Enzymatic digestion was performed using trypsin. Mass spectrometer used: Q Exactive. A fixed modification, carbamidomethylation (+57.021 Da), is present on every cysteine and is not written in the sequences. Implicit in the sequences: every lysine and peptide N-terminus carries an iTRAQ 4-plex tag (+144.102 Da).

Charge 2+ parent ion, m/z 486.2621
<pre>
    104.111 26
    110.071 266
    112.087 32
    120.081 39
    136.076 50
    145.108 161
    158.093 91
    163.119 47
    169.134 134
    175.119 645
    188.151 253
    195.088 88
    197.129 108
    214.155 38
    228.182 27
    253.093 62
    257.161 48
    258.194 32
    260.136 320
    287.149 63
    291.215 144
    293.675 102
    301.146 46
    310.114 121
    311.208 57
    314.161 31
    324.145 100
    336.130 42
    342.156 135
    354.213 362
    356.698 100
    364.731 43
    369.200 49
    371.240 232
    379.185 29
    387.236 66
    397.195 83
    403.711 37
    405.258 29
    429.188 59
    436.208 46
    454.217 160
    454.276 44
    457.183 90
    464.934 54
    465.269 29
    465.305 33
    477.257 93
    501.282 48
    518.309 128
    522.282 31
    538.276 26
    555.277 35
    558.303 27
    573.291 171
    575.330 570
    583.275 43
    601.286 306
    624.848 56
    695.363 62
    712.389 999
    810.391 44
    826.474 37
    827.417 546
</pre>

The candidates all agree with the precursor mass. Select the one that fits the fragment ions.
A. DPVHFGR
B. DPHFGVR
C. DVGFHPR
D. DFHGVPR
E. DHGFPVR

E (DHGFPVR).

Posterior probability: 99%
Fragment annotation: 712.389 y6 | 175.119 y1 | 575.330 y5 | 354.213 y3-NH3 | 260.136 b1 | 601.286 b4 | 110.071 imm(H) | 371.240 y3 | 573.291 a4 | 145.108 whole tag | 454.217 b3 | 342.156 int HGF | 169.134 int PV-CO | 518.309 y4 | 197.129 int PV | 356.698 y6²⁺ | 477.257 precursor-H2O²⁺ | 158.093 y1-NH3 | 195.088 int HG | 397.195 b2 | 695.363 y6-NH3 | 369.200 a2 | 257.161 y2-NH3 | 501.282 y4-NH3 | 436.208 b3-H2O | 301.146 b4²⁺ | 583.275 b4-H2O | 120.081 imm(F) | 112.087 imm(R-NH3) | 379.185 b2-H2O | 558.303 y5-NH3